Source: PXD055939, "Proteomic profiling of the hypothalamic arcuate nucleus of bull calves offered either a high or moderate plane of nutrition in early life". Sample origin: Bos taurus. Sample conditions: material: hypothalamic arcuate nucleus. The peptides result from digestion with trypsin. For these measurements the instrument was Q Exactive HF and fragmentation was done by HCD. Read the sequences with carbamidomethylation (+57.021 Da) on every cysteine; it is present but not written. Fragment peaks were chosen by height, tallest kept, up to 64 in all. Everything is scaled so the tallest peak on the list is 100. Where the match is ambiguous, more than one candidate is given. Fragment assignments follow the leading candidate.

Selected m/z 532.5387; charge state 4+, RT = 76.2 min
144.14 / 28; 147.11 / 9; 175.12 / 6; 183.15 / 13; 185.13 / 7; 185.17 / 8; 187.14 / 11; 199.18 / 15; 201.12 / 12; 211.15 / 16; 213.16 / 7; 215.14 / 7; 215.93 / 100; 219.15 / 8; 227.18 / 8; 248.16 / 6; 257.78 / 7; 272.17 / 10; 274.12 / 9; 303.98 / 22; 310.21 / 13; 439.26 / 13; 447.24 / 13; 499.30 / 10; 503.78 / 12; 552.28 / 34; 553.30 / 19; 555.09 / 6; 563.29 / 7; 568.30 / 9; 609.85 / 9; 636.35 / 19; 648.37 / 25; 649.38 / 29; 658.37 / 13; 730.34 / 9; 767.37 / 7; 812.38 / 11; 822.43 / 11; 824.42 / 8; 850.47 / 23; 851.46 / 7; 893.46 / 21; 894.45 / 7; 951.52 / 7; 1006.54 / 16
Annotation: 175.12 [y1], 272.17 [y2], 310.21 [PLV internal], 439.26 [y12^3], 447.24 [y8^2], 499.30 [y4], 503.78 [y9^2], 552.28 [b5], 553.30 [y10^2], 609.85 [y11^2], 636.35 [y5], 649.38 [y12-H2O^2], 658.37 [y12^2], 812.38 [b7], 822.43 [y7], 893.46 [y8], 951.52 [y17-NH3^2], 1006.54 [y9]
Top candidate: AHTLEPYPLVIAGEHNIPR (99%)
Calculated monoisotopic mass: 2126.1273 Da; Intensity explained: 40%; Bond coverage: 11 of 18; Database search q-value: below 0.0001; Source protein: Gamma-glutamylaminecyclotransferase (GGACT, Q0VFX9); Position in protein: 59-77; Neutral mass: 2126.126 Da; Order not shown by the fragments: A1-E5, P6-Y7, G13-E14, N16-I17